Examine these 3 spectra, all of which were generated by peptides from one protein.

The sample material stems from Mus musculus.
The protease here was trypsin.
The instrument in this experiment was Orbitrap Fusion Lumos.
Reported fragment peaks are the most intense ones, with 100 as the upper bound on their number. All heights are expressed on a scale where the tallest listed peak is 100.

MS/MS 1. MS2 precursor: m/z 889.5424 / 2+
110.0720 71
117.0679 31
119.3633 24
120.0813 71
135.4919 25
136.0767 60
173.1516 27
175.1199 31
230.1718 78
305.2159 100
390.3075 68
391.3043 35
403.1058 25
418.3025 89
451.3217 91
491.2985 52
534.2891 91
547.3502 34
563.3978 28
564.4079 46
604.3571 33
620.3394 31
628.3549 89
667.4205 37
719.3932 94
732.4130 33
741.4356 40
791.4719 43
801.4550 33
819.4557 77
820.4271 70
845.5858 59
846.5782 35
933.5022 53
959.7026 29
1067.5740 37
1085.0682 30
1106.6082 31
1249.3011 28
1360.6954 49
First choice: (tmtpro)-WEEAIPLALK(tmtpro) (99%)
Marked peaks:
| m/z | ion |
|---|---|
| 305.2159 | tag ion |
| 451.3217 | y1 |
| 491.2985 | b1 |
| 564.4079 | y2 |
| 620.3394 | b2 |
| 820.4271 | b4 |
| 845.5858 | y5 |
| 933.5022 | b5 |

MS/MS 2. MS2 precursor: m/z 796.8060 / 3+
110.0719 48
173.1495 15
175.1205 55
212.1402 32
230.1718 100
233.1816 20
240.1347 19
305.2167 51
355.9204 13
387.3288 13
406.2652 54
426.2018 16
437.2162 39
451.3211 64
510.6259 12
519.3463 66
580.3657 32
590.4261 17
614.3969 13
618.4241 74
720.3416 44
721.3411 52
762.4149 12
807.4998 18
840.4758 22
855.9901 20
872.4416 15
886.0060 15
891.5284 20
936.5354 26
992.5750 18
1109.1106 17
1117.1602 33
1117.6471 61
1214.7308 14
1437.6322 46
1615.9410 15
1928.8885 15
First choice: (tmtpro)-TLVWSEK(tmtpro)EQVEK(tmtpro) (99%)
Marked peaks:
| m/z | ion |
|---|---|
| 305.2167 | tag ion |
| 406.2652 | b1 |
| 451.3211 | y1 |
| 519.3463 | b2 |
| 580.3657 | y2 |
| 590.4261 | a3 |
| 618.4241 | b3 |
| 807.4998 | y4 |
| 886.0060 | y9^2 |
| 891.5284 | b5 |
| 936.5354 | y5 |

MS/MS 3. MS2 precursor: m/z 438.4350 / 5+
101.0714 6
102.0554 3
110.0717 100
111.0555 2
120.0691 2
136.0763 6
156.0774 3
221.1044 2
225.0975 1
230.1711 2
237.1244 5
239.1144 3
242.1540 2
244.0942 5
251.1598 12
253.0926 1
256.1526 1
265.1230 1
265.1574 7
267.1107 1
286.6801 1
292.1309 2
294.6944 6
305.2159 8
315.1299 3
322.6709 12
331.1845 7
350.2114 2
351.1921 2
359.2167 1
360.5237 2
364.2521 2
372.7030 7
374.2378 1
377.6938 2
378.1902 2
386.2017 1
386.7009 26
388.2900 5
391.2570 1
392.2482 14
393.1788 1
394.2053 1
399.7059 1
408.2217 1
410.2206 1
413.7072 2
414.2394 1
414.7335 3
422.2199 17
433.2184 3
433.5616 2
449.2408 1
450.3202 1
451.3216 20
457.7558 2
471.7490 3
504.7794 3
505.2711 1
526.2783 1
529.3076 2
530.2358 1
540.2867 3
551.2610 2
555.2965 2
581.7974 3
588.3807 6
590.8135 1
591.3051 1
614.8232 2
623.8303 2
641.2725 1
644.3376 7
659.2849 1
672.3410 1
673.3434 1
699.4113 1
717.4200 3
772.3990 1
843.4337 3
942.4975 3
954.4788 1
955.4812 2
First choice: (tmtpro)-SHDQAVHTYQEHK(tmtpro) (99%)
Marked peaks:
| m/z | ion |
|---|---|
| 101.0714 | immonium Q |
| 102.0554 | immonium E |
| 110.0717 | immonium H |
| 136.0763 | immonium Y |
| 221.1044 | internal HT-18 |
| 225.0975 | internal HD-28 |
| 239.1144 | internal HT |
| 244.0942 | internal DQ |
| 253.0926 | internal HD |
| 256.1526 | b2-18^2 |
| 265.1574 | b2^2 |
| 267.1107 | internal EH |
| 292.1309 | internal YQ |
| 294.6944 | y2^2 |
| 305.2159 | tag ion |
| 315.1299 | internal DQA |
| 322.6709 | b3^2 |
| 350.2114 | y3-18^2 |
| 359.2167 | y3^2 |
| 360.5237 | b7^3 |
| 364.2521 | a1 |
| 377.6938 | b4-18^2 |
| 378.1902 | b4-17^2 |
| 386.7009 | b4^2 |
| 392.2482 | b1 |
| 393.1788 | internal TYQ |
| 394.2053 | b8^3 |
| 413.7072 | b5-17^2 |
| 414.2394 | y4-18^2 |
| 414.7335 | y4-17^2 |
| 422.2199 | b5^2 |
| 449.2408 | y8^3 |
| 451.3216 | y1 |
| 471.7490 | b6^2 |
| 504.7794 | y5^2 |
| 529.3076 | b2 |
| 530.2358 | internal HTYQ |
| 540.2867 | b7^2 |
| 555.2965 | y6^2 |
| 581.7974 | b8-18^2 |
| 588.3807 | y2 |
| 590.8135 | b8^2 |
| 614.8232 | y7-18^2 |
| 623.8303 | y7^2 |
| 644.3376 | b3 |
| 672.3410 | b9^2 |
| 699.4113 | y3-18 |
| 717.4200 | y3 |
| 772.3990 | b4 |
| 843.4337 | b5 |
| 942.4975 | b6 |

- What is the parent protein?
  Leukotriene A-4 hydrolase (Lta4h, P24527).

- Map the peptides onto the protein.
  TLVWSEKEQVEK (219-230), WEEAIPLALK (548-557), SHDQAVHTYQEHK (581-593).

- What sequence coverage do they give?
  Coverage by residue: 35 of 611 (6%).